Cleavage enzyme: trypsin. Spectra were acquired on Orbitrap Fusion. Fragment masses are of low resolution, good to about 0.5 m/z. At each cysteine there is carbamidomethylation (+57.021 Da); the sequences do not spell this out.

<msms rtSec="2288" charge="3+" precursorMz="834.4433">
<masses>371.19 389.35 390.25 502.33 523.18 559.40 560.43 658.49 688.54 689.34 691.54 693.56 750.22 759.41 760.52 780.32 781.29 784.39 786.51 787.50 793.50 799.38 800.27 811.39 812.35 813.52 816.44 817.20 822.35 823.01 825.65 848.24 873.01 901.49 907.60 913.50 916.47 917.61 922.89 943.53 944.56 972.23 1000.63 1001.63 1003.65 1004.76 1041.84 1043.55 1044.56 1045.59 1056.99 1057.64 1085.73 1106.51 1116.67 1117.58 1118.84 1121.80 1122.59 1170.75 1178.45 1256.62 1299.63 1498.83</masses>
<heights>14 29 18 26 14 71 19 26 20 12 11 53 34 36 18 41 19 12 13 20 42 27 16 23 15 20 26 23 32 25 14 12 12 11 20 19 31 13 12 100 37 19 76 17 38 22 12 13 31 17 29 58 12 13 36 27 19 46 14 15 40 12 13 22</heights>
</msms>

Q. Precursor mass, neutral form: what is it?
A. From (m/z − 1.00728) × 3 we get 2500.308 Da.

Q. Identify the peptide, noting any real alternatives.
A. AM(ox)LQDIAALTGGQVISEEVGLELK
ID confidence: confident, 99%

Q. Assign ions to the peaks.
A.
  943.53 b9
  1000.63 b20++
  559.40 y5
  693.56 b14++
  1121.80 b22++
  793.50 b16++
  780.32 y15++
  1178.45 b23++
  1003.65 y9
  944.56 b9 M+1
  1116.67 y10
  759.41 b7
  750.22 b15++
  1044.56 b10
  916.47 y8
  389.35 y3
  1056.99 b21++
  1117.58 y10 M+1
  658.49 y6
  502.33 y4
  1498.83 b15
  1004.76 y9 M+1
  907.60 y18++
  787.50 y7
  813.52 b8-NH3
  560.43 y5 M+1
  972.23 b19++
  913.50 b18-H2O++
  760.52 b7 M+1
  1045.59 b10 M+1
  917.61 y8 M+1
  1085.73 y21++

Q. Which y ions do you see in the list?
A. y3, y4, y5, y6, y7, y8, y9, y10, y15, y18 and y21.

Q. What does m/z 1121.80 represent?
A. For m/z 1121.80, the assignment is b22++: the first 22 residues (AMLQDIAALTGGQVISEEVGLE), charge 2+.